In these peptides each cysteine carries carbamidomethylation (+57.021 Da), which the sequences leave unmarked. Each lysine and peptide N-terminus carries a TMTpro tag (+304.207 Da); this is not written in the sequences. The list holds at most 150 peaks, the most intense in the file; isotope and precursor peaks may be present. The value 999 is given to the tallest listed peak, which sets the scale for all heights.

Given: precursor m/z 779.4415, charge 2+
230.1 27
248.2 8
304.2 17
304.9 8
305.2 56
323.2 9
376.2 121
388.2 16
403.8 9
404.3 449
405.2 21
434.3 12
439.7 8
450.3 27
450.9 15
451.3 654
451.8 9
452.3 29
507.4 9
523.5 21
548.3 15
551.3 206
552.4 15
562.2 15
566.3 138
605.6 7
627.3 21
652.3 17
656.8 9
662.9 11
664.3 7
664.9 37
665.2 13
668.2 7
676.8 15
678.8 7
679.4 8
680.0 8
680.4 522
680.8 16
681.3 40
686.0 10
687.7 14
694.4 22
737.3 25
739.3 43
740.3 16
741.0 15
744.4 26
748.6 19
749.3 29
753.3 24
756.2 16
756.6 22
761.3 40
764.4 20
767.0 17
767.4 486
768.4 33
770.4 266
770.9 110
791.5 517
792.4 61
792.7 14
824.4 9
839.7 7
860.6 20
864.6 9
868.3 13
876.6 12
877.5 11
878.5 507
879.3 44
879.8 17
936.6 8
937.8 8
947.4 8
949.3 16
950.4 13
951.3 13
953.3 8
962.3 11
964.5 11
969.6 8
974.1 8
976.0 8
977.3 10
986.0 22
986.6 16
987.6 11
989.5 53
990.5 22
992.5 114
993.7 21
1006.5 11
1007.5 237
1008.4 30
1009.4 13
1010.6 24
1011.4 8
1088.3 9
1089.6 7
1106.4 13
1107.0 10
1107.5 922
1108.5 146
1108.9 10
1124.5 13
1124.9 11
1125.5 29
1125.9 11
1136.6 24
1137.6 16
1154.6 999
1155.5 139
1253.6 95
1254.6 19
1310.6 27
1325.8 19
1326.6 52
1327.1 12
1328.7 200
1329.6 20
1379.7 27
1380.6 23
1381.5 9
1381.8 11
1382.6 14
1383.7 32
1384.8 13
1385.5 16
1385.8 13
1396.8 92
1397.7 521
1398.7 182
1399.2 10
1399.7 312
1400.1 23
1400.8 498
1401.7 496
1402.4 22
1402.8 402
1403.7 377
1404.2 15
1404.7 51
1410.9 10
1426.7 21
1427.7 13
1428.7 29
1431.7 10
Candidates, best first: {"VFESPQDK": 0.99}
Chemical formula: C58[13C]14H114N12[15N]4O21
Error: -0.7 ppm
Bond coverage: 7 of 7
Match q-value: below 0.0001
Source protein: 1-deoxy-D-xylulose-5-phosphate synthase (dxs, A0A291QIA1)
Position in protein: 59-66
Species: Streptomyces formicae
Stretches of unproven order: none
Ions assigned: 376.2 (a1) | 404.3 (b1) | 405.2 (b1 iso1) | 451.3 (y1) | 523.5 (a2) | 551.3 (b2) | 552.4 (b2 iso1) | 566.3 (y2) | 680.4 (b3) | 694.4 (y3) | 767.4 (b4) | 768.4 (b4 iso1) | 770.4 (p-H2O²⁺) | 791.5 (y4) | 792.4 (y4 iso1) | 878.5 (y5) | 879.3 (y5 iso1) | 989.5 (y6-H2O) | 992.5 (b6) | 993.7 (b6 iso1) | 1007.5 (y6) | 1008.4 (y6 iso1) | 1107.5 (b7) | 1108.5 (b7 iso1) | 1136.6 (y7-H2O) | 1137.6 (y7-H2O iso1) | 1154.6 (y7) | 1155.5 (y7 iso1)

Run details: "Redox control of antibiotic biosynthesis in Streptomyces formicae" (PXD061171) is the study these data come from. The sample was prepared from Streptomyces formicae. Sample conditions: material: whole-cell biomass; medium: SFM agar; time: 5 days growth. The protein sample was treated with trypsin for digestion. Acquired on Orbitrap Eclipse with CID. MS2 resolution: low (0.5 m/z tolerance).